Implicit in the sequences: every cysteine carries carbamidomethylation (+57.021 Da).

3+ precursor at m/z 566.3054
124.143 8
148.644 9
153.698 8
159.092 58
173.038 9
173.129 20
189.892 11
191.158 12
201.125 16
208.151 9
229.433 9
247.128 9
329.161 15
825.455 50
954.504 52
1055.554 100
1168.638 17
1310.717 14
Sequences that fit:
#1 ISWAALTESVQNHIK [0.90]
Mods: none
Formula: C76H121N21O23
Monoisotopic mass: 1695.8944 Da
Mass error: -0.0 ppm
Share of listed intensity explained: 80%
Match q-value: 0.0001
Protein's organism: Trichoplusia ni
Precursor neutral mass: 1695.894 Da
Residues the ladder does not order: I1-S2, S9-K15
Annotation:
124.143 8 ?
148.644 9 ?
153.698 8 ?
159.092 58 imm(W)
173.038 9 ?
173.129 20 a2
189.892 11 ?
191.158 12 ?
201.125 16 b2
208.151 9 ?
229.433 9 ?
247.128 9 ?
329.161 15 internal WAA
825.455 50 y7
954.504 52 y8
1055.554 100 y9
1168.638 17 y10
1310.717 14 y12

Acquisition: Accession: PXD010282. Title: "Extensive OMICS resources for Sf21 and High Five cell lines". Organisms in this study: Spodoptera frugiperda and Trichoplusia ni. Sample conditions: strain: High Five; material: cells; extract: tryptic peptides, high pH reversed-phase prefractionated; method: MaxQuant Andromeda peak list, HCD FTMS. The digest was prepared with trypsin. The software merged each recognised isotope cluster into one peak at charge 1.